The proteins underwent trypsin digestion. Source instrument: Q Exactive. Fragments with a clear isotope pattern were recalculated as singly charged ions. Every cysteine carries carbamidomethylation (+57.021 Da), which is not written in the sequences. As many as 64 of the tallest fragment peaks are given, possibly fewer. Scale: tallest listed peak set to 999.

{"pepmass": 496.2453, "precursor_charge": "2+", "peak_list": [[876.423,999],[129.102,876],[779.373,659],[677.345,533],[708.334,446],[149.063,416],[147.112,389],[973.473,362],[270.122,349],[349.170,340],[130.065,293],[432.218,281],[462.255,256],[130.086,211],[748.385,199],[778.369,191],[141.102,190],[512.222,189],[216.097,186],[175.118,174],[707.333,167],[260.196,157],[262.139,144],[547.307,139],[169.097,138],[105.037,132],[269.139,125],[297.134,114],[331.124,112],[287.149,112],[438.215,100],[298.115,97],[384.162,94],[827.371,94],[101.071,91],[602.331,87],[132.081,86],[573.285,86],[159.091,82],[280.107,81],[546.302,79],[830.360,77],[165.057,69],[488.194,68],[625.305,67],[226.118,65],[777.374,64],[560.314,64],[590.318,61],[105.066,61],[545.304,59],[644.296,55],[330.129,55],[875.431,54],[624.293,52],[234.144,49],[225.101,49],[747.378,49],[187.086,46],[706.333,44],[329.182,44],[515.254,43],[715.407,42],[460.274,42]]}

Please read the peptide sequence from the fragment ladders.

A precursor at m/z 496.2453 with charge 2+ means a neutral mass of 990.476 Da.

y series (read from the C-terminus; start 19.018, water plus a proton):
y1 147.112: +128.094 = K
y2 262.139: +115.027 = D
y3 349.170: +87.031 = S
y4 462.255: +113.085 = L/I
y5 590.318: +128.063 = Q
y6 677.345: +87.027 = S
Difference between MH+ and the last y ion: 314.14 = possibly Q + W (order not shown)

What the steps support is [314.14 Da]SQLSDK; they leave the rest open. I and L are not distinguished.

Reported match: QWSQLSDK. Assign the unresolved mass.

314.14 = QW (calculated 314.138)
The peptide's calculated mass is 990.477 Da.

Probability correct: 0.99
Ion assignments:
  129.102 y1-H2O
  677.345 y6
  147.112 y1
  349.170 y3
  432.218 y7 2+
  462.255 y4
  130.086 y1-NH3
  512.222 b4-H2O
  262.139 y2
  297.134 b2-H2O
  287.149 a2
  298.115 b2-NH3
  384.162 b3-H2O
  827.371 b7-H2O
  101.071 a1
  573.285 y5-NH3
  159.091 immonium W
  625.305 b5-H2O
  590.318 y5
  329.182 internal-SQL